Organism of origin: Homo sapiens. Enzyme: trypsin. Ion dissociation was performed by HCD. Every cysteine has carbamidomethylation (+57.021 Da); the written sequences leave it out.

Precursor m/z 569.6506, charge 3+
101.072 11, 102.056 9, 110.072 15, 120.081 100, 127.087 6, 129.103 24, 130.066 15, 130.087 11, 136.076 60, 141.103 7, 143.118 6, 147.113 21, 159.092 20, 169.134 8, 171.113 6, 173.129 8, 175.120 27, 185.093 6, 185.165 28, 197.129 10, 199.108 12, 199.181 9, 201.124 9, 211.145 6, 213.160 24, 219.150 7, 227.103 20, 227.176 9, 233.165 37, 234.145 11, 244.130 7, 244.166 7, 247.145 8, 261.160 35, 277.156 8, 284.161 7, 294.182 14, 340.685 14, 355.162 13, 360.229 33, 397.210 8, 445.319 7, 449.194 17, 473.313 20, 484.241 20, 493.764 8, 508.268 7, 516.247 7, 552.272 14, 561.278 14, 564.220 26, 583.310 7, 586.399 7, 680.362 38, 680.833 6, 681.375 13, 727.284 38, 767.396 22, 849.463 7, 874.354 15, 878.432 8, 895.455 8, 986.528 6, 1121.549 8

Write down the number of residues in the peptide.
It has 15 residues.

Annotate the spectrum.
| m/z | ion |
|---|---|
| 147.113 | y1+ |
| 234.145 | y2+ |
| 397.210 | y3+ |
| 199.108 | y3++ |
| 484.241 | y4+ |
| 583.310 | y5+ |
| 680.362 | y6+ |
| 340.685 | y6++ |
| 767.396 | y7+ |
| 895.455 | y8+ |
| 1121.549 | y10+ |
| 561.278 | y10++ |
| 261.160 | b2+ |
| 360.229 | b3+ |
| 473.313 | b4+ |
| 586.399 | b5+ |
| 129.103 | y1-H2O+ |
| 130.087 | y1-NH3+ |
| 878.432 | y8-NH3+ |
| 552.272 | y10-H2O++ |
| 233.165 | a2+ |
| 445.319 | a4+ |
| 169.134 | int. PV-CO |
| 185.093 | int. SP |
| 185.165 | int. VL-CO |
| 197.129 | int. PV |
| 199.181 | int. LL-CO |
| 211.145 | int. LP |
| 213.160 | int. VL |
| 219.150 | int. FV-CO |
| 227.103 | int. PE |
| 227.176 | int. LL |
| 247.145 | int. FV |
| 284.161 | int. SPV |
| 355.162 | int. PEQ |
| 101.072 | imm(Q) |
| 102.056 | imm(E) |
| 120.081 | imm(F) |
| 136.076 | imm(Y) |

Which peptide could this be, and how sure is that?
  LFVLLPEQSPVSYSK	high

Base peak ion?
That peak, m/z 120.081, is imm(F): the immonium ion of phenylalanine.